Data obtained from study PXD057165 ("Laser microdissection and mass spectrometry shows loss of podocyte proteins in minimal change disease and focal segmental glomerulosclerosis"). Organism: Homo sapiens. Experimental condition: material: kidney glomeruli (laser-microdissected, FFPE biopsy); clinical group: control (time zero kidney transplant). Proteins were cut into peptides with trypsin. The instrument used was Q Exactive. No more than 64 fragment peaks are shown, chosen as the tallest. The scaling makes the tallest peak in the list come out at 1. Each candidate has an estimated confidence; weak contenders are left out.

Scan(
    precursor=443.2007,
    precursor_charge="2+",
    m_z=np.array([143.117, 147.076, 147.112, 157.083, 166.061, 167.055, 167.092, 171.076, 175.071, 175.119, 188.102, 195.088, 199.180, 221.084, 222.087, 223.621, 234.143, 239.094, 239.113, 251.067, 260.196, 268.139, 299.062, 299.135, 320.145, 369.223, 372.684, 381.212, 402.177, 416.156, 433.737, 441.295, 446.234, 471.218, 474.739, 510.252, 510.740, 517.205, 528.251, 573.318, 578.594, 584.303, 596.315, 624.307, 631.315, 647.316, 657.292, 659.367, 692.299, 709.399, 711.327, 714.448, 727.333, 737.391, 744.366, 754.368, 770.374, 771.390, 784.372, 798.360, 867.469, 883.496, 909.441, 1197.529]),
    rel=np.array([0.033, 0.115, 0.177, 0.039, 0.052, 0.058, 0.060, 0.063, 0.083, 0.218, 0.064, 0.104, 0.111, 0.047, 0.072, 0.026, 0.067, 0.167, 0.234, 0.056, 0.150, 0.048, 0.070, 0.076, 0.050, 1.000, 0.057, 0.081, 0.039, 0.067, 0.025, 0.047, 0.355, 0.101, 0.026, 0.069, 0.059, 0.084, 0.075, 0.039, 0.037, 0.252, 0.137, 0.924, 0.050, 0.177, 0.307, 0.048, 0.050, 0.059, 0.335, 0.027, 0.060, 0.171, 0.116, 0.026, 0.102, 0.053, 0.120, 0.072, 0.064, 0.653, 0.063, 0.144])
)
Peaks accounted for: 147.11 [y1 +K], 234.14 [y2 +S], 381.21 [y3 +F], 510.25 [y4 +E], 711.33 [y6 +SN], 798.36 [y7 +S], 175.07 [b2 +SS], 147.08 [a2]
Best hit: SSSNEFSK [strong, 95%]
Formula: C36H56N10O16
Share of listed intensity explained: 12%
Measured neutral mass: 884.387 Da
Residues the ladder does not order: S3-N4